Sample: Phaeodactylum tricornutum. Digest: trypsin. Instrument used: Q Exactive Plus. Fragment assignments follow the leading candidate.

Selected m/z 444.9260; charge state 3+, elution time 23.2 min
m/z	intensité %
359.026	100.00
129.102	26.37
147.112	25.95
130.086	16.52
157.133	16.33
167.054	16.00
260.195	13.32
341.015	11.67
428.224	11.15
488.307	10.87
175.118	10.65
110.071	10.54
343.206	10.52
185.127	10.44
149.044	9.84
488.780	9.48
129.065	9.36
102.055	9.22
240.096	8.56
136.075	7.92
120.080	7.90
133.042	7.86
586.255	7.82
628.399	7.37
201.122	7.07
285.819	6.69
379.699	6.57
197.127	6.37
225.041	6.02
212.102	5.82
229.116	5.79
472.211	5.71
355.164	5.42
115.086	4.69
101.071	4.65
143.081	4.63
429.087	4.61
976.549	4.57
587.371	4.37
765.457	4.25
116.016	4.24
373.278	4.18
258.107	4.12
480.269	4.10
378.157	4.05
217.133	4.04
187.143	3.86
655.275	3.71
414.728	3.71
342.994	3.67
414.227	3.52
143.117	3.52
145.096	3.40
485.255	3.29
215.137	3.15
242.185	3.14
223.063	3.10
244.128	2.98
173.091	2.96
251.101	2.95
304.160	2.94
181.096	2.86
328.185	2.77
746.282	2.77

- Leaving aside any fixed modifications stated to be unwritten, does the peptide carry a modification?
  No reportable modification.

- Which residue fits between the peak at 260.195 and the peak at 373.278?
  They sit 113.083 apart, and that matches leucine or isoleucine (L/I) (residue mass 113.084).

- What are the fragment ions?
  [(147.112, "y1"), (260.195, "y2"), (373.278, "y3"), (187.143, "y3^2+"), (628.399, "y6"), (765.457, "y7"), (976.549, "y9"), (488.780, "y9^2+"), (185.127, "b2"), (129.102, "y1-18"), (130.086, "y1-17"), (242.185, "y2-18"), (480.269, "y9-17^2+"), (157.133, "a2"), (244.128, "AAT internal"), (110.071, "immonium H")]

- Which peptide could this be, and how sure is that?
  #1 IAATPNHGPTILK - 0.99

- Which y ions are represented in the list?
  y1, y2, y3, y6, y7 and y9.

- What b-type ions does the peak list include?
  b2.

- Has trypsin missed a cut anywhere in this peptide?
  It has none.